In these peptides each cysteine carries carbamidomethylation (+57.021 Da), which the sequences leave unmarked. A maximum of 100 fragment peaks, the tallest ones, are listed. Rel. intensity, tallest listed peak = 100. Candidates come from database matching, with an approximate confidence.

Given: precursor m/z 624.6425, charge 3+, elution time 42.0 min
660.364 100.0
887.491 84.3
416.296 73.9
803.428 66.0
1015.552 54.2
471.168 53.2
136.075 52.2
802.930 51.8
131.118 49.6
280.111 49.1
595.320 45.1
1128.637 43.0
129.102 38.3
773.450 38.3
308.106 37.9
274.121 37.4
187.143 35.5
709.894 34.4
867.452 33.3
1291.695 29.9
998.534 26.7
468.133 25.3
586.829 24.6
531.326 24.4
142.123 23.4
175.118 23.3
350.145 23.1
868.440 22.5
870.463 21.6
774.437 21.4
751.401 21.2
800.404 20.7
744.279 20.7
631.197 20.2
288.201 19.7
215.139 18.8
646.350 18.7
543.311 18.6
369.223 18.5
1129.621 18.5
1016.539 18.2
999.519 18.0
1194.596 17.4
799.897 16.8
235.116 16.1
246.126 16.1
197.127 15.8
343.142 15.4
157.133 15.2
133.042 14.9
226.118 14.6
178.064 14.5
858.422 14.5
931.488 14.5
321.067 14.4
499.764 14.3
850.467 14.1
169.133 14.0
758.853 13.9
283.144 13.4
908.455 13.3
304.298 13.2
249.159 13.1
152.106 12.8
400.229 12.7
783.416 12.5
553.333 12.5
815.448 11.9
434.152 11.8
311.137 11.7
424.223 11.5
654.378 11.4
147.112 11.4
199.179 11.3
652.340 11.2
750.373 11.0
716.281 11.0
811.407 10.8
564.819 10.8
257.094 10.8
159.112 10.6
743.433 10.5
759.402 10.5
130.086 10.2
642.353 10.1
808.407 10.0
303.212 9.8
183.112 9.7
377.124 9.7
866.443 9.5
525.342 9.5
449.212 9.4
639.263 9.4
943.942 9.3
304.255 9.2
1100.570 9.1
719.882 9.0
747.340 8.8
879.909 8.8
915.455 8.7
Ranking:
* LCCFYLQNLEDLRK - high, 99%
Mods: only the fixed ones
Molecular formula: C82H130N22O24S2
Monoisotopic mass: 1870.9070 Da
Precursor mass error: -0.7 ppm
Intensity explained: 42%
Protein's organism: Toxoplasma gondii
Measured neutral mass: 1870.906 Da
Peak assignments: 129.102 (y1-H2O); 130.086 (y1-NH3); 133.042 (immonium C(cam)); 136.075 (immonium Y); 147.112 (y1); 246.126 (a2); 274.121 (b2); 303.212 (y2); 416.296 (y3); 424.223 (internal FYL); 434.152 (b3); 468.133 (internal CCF); 471.168 (internal CFY); 499.764 (y8-NH3 2+); 531.326 (y4); 564.819 (y9 2+); 631.197 (internal CCFY); 642.353 (y5-H2O); 646.350 (y10 2+); 660.364 (y5); 716.281 (a5); 719.882 (y11 2+); 744.279 (b5); 773.450 (y6); 799.897 (y12 2+); 800.404 (y12 2+ isotope); 870.463 (y7-NH3); 879.909 (y13 2+); 887.491 (y7); 1015.552 (y8); 1128.637 (y9); 1291.695 (y10)

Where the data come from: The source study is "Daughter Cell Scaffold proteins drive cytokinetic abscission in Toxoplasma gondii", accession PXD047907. Sample source (organism): Toxoplasma gondii GT1. Sample details: material: tachyzoites. Proteolysis was carried out with trypsin. Instrument | Q Exactive.